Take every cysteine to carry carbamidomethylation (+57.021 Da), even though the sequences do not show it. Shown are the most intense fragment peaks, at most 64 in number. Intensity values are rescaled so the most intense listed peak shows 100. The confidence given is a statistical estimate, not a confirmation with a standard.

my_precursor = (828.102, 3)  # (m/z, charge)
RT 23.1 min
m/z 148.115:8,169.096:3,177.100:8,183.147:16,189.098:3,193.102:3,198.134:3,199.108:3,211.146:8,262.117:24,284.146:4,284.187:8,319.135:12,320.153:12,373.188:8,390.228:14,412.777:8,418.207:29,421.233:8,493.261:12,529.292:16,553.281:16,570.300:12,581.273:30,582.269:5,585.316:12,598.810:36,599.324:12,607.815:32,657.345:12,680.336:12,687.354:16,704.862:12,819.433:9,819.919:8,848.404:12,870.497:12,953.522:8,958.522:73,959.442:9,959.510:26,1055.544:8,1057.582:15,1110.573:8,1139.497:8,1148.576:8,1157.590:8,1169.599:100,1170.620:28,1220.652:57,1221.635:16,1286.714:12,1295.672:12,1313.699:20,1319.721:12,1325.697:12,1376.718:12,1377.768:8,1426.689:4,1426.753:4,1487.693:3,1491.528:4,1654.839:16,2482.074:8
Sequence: HHLIGGAAIDATGVPLPDESLEAAK - 90%
Modified residues: none; Theoretical neutral mass: 2481.2864 Da; Share of listed intensity explained: 32%; Order not shown by the fragments: H1-I9, P15-K25
Fragment matches:
1169.599: y11
585.316: y11²⁺
1325.697: y13
1426.753: y14
870.497: b9
493.261: b10²⁺
1157.590: b12
607.815: b13²⁺
1313.699: b14
657.345: b14²⁺
1055.544: y10-NH3
704.862: y14-H2O²⁺
570.300: b12-H2O²⁺
598.810: b13-H2O²⁺
1295.672: b14-H2O

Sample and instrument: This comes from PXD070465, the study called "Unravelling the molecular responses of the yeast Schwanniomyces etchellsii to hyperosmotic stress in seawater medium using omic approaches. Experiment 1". The sample: organism: Schwanniomyces etchellsii; strain: CECT 11406; material: yeast cells. The proteins underwent trypsin digestion. The mass spectrometer used for acquisition was TripleTOF 6600+.